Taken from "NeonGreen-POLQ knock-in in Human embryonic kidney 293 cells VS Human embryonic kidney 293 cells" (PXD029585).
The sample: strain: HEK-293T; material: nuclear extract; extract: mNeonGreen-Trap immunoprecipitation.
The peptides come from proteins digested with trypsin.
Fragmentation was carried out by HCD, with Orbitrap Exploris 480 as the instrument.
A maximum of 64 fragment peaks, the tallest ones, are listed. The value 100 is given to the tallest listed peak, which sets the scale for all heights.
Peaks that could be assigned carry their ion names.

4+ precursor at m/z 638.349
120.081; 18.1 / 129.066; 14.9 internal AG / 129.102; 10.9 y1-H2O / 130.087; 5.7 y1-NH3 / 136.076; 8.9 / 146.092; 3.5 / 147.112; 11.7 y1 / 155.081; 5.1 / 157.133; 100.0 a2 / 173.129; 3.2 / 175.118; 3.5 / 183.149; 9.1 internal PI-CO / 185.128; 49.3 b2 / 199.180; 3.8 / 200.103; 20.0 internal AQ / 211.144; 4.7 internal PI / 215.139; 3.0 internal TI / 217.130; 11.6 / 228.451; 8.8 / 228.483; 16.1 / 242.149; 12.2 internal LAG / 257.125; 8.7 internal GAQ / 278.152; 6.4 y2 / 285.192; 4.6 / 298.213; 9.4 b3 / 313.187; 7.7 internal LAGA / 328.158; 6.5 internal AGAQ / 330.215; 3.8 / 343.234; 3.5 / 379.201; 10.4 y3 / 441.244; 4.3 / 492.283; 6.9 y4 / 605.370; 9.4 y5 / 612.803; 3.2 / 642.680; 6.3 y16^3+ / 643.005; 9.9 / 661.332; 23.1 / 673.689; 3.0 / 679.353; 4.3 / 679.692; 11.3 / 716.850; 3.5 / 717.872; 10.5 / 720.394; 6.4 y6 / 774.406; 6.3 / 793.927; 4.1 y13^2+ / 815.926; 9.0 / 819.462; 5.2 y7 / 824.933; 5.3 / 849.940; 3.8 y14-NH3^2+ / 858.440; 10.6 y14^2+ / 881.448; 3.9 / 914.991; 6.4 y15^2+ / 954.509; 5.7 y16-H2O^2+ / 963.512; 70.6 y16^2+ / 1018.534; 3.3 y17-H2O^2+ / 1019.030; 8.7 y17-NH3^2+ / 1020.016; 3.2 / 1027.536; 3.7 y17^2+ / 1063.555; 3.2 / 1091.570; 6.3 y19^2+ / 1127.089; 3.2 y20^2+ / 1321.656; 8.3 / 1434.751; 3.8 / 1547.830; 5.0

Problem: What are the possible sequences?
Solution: AILAGAQPIEEMRHTIVDILTMK, probability 99%

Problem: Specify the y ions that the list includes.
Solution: y1, y2, y3, y4, y5, y6, y7, y13, y14, y15, y16, y17, y19 and y20.

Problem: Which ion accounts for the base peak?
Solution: At m/z 157.133: a2, corresponding to the first 2 residues (AI), charge 1+, minus CO.